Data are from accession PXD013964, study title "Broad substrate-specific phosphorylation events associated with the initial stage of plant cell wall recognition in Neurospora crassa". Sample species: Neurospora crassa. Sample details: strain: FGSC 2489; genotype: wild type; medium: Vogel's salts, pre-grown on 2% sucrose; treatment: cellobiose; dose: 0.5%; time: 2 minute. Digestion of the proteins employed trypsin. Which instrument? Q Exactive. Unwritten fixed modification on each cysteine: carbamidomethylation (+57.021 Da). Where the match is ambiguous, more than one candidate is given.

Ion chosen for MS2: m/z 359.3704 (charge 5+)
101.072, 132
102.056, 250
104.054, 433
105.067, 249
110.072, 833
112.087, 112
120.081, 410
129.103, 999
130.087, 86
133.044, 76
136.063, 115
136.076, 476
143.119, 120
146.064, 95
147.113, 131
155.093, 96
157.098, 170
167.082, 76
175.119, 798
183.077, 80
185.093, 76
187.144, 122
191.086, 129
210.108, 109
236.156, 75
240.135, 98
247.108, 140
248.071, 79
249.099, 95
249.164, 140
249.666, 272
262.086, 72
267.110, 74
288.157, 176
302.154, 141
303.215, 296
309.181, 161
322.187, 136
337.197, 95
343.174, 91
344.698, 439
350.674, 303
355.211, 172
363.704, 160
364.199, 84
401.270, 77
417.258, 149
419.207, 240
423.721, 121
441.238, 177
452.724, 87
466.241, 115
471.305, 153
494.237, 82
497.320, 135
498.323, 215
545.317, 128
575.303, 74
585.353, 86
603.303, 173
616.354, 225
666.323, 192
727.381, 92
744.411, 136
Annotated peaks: 101.072: immonium Q, 102.056: immonium E, 104.054: immonium M, 110.072: immonium H, 112.087: immonium R-NH3, 120.081: immonium F, 133.044: immonium C(cam), 175.119: y1+, 191.086: a2+, 303.215: y2+, 364.199: y6-NH3++, 417.258: y3+, 441.238: y7++, 545.317: y4+, 616.354: y5+, 727.381: y6-NH3+, 744.411: y6+
Possible sequences:
  MSCEKFEHQAQNKR, 0.99
Calculated mass: 1791.8145 Da; Explained intensity: 37%; Backbone bonds with an ion: 7 of 13; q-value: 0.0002; Organism: Neurospora crassa; Order not shown by the fragments: M1-E7